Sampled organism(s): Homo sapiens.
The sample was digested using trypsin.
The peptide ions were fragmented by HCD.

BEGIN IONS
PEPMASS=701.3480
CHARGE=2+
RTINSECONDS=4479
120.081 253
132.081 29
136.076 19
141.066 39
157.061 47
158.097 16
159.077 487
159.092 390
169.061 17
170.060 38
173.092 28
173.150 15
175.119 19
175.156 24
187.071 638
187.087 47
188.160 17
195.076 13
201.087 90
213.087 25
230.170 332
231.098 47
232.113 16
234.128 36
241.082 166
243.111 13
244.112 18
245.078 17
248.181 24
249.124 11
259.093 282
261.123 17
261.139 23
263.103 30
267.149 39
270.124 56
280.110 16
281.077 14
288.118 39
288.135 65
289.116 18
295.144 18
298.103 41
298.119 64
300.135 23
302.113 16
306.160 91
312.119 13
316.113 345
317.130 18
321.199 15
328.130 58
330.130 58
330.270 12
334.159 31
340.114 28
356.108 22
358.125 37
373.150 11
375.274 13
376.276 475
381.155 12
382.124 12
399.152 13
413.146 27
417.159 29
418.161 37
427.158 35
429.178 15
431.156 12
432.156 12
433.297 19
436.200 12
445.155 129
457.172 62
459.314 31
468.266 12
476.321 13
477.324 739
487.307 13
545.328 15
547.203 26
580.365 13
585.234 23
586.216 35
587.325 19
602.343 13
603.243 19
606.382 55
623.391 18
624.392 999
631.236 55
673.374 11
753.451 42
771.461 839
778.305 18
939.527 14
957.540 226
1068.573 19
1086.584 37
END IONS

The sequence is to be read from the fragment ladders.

Precursor record: m/z 701.3480 | charge 2+ | neutral mass 1400.681 Da.

y series from the C-terminal end, starting value H2O + H+ (19.018):
y1 376.276: +357.258 = K(+229.16)
y2 477.324: +101.048 = T
y3 624.392: +147.068 = F
y4 771.461: +147.069 = F
y5 957.540: +186.079 = W
y6 1086.584: +129.044 = E
From the last y ion up to MH+: 315.10 = a gap (could be E + W, in either order)

From a start of one proton (1.007), the b ions read from the N-terminal end:
b? 187.071: +186.064 = a gap (could be W, or A + D, or E + G, in either order)
b? 316.113: +129.042 = E
b? 445.155: +129.042 = E
b? 631.236: +186.081 = W
b? 778.305: +147.069 = F
Difference between MH+ less water and the last b ion: 605.37 = an unresolved gap

That gives [gap 186.064]EEWFFTK[TMT6plex]; these steps do not settle the rest.

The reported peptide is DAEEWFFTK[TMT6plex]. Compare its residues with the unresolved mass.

Gap 186.064 -> DA (186.064)
Peptide mass: 1400.682 Da (calculated).

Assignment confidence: 99%
Fragment annotation:
ion	m/z
imm(F)	120.081
a2+	159.077
imm(W)	159.092
b2-H2O+	169.061
AE-CO internal	173.092
b2+	187.071
AE internal	201.087
cleaved tag	230.170
EE-CO internal	231.098
EE-H2O internal	241.082
FT internal	249.124
EE internal	259.093
FF-CO internal	267.149
a3+	288.118
FF internal	295.144
b3-H2O+	298.103
AEE-H2O internal	312.119
b3+	316.113
AEE internal	330.130
y1+	376.276
a4+	417.159
b4+	445.155
y2-H2O+	459.314
y2+	477.324
a5+	603.243
y3-H2O+	606.382
y3+	624.392
b5+	631.236
y4-H2O+	753.451
y4+	771.461
b6+	778.305
y5-H2O+	939.527
y5+	957.540
y6-H2O+	1068.573
y6+	1086.584